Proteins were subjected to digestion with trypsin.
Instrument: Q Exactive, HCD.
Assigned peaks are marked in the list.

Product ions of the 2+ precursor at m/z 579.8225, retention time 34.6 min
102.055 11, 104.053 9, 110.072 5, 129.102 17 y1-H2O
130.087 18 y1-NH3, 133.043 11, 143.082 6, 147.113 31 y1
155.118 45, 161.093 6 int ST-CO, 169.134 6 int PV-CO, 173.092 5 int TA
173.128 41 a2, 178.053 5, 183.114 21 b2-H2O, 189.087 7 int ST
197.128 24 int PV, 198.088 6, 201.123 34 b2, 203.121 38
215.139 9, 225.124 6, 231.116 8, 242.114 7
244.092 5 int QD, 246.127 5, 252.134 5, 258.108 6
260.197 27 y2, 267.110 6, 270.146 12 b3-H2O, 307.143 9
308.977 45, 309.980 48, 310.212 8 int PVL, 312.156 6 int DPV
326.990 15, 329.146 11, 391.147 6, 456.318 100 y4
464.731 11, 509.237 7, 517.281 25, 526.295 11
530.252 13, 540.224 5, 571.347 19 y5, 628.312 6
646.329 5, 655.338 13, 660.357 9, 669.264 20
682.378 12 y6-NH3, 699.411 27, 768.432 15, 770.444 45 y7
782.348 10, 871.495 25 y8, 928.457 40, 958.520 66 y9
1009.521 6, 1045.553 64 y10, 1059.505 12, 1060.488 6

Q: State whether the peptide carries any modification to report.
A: No reportable modification.

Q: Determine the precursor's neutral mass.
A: 1157.630 Da; that is (m/z − 1.00728) times 2.

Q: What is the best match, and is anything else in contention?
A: ISSTAQDPVLK
Confidence in the match: 99%
Probably mixed in: VMC[+57.0215]IEHEIK, 2+, precursor 579.79. Ions: b2 231.12, b3 391.15, y4 526.30, y5 655.34, y7 928.46